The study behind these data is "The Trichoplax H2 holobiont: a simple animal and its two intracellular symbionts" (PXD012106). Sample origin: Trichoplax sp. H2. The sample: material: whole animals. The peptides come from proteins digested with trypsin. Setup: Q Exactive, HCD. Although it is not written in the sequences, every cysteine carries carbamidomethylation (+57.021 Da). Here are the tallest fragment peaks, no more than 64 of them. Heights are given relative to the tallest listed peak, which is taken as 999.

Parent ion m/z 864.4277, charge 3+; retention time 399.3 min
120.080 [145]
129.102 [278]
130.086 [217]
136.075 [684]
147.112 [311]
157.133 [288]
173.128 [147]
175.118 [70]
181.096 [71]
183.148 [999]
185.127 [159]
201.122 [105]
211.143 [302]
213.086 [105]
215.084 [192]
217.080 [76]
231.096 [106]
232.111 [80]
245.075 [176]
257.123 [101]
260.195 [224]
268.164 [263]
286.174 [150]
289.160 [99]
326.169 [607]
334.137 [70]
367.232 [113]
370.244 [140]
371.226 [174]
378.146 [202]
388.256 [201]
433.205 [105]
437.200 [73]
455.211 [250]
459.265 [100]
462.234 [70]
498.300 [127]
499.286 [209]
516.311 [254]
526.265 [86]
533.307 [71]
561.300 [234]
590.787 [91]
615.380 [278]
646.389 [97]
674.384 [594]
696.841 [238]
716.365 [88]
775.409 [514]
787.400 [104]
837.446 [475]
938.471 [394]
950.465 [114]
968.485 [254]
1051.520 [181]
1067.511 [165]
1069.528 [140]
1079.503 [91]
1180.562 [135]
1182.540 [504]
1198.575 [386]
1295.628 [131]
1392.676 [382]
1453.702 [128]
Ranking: {"KGFEVIYMTEPIDEYCVQQLK with an M+1 precursor": "90%"}
Mods: only the fixed ones
Calculated mass: 2589.2495 Da
Neutral mass: 2590.261 Da (M+1 peak)
Order not shown by the fragments: K1-E4
Fragment ions: imm(F) 120.080, y(1)-H2O 129.102, y(1)-NH3 130.086, imm(Y) 136.075, y(1) 147.112, internal PI-CO 183.148, internal PI 211.143, internal TE-H2O 213.086, internal DE-CO 217.080, internal TE 231.096, internal DE 245.075, internal QQ 257.123, y(2) 260.195, internal PID 326.169, internal GFE 334.137, y(3)-H2O 370.244, y(3)-NH3 371.226, y(3) 388.256, internal GFEV 433.205, internal EPID 455.211, b(4) 462.234, y(4)-H2O 498.300, y(4)-NH3 499.286, y(4) 516.311, b(9)-H2O++ 526.265, a(5) 533.307, b(5) 561.300, b(10)-H2O++ 590.787, y(5) 615.380, a(6) 646.389, b(6) 674.384, y(11)++ 696.841, y(6) 775.409, b(7) 837.446, y(7) 938.471, b(8) 968.485, b(9)-H2O 1051.520, y(8) 1067.511, b(9) 1069.528, b(10)-H2O 1180.562, y(9) 1182.540, b(10) 1198.575, b(11) 1295.628, y(11) 1392.676